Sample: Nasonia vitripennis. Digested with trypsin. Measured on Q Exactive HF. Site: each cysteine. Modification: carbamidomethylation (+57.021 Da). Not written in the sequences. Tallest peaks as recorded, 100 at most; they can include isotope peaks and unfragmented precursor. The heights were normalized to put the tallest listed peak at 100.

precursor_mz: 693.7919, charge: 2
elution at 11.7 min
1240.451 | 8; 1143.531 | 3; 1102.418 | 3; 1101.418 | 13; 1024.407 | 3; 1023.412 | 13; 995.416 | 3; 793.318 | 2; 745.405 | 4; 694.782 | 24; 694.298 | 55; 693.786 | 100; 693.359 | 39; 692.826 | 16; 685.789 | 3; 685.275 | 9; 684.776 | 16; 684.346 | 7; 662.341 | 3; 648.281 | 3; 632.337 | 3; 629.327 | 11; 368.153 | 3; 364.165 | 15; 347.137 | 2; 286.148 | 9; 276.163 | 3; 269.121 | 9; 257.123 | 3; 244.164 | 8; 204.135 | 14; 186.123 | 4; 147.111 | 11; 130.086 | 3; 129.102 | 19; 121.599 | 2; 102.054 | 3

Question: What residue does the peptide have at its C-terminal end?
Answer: Lysine [K].

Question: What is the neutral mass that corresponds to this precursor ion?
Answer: The expression (m/z − 1.00728) × 2 evaluates to 1385.569 Da.

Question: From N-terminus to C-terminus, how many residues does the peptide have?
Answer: Residue count: 11.

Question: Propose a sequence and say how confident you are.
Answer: ERPYSCTECGK (very high)

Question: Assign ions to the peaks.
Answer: a1 102.054, y1-H2O 129.102, y1-NH3 130.086, y1 147.111, y2-H2O 186.123, y2 204.135, b2-NH3 269.121, b2 286.148, y3-NH3 347.137, y3 364.165, parent-H2O^2 684.776, parent-H2O^2 13C 685.275, parent^2 693.786, b6 793.318, a8 995.416, b8 1023.412, b8 13C 1024.407, y9 1101.418, y9 13C 1102.418, b10 1240.451

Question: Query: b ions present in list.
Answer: b2, b6, b8 and b10.

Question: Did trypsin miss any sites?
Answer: Count: 0.

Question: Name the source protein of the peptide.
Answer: C2H2-type domain-containing protein (A0A7M7M695), residues 228 to 238.